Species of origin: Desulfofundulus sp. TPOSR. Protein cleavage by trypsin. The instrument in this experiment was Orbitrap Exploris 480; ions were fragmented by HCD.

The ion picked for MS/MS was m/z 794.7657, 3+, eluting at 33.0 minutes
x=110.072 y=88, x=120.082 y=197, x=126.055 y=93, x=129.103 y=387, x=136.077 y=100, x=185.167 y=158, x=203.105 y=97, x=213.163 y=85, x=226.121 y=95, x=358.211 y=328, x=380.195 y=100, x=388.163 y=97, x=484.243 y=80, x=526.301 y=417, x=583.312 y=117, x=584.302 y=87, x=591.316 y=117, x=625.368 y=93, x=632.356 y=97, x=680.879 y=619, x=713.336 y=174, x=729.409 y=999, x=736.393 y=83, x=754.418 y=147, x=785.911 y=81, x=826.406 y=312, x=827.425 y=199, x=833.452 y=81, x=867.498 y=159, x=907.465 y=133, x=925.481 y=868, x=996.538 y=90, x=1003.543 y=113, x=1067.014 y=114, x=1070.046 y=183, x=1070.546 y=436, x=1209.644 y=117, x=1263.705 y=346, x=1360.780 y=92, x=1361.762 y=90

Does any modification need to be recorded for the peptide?
No, nothing to report.

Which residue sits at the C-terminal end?
K = lysine.

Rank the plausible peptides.
YSHPVEIVPPPGLEIEVPAPNK
Estimated probability: 99%

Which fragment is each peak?
110.072 is immonium H, 129.103 is y1-H2O, 136.077 is immonium Y, 185.167 is int. IV-CO, 213.163 is int. IV, 358.211 is y3, 380.195 is int. PAPN, 388.163 is b3, 526.301 is y5, 591.316 is int. PPPGLE, 625.368 is y6, 632.356 is y12++, 680.879 is y13++, 713.336 is b6, 729.409 is y14++, 736.393 is y7-H2O, 754.418 is y7, 826.406 is b7, 867.498 is y8, 907.465 is b8-H2O, 925.481 is b8, 996.538 is y9, 1263.705 is y12

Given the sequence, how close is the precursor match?
Calculated m/z 794.7616 implies an error of +5.1 ppm.

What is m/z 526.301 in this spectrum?
The identity of the m/z 526.301 peak is y5: the last 5 residues (PAPNK), charge 1+.

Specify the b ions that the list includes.
b3, b6, b7 and b8.

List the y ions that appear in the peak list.
y3, y5, y6, y7, y8, y9, y12, y13 and y14.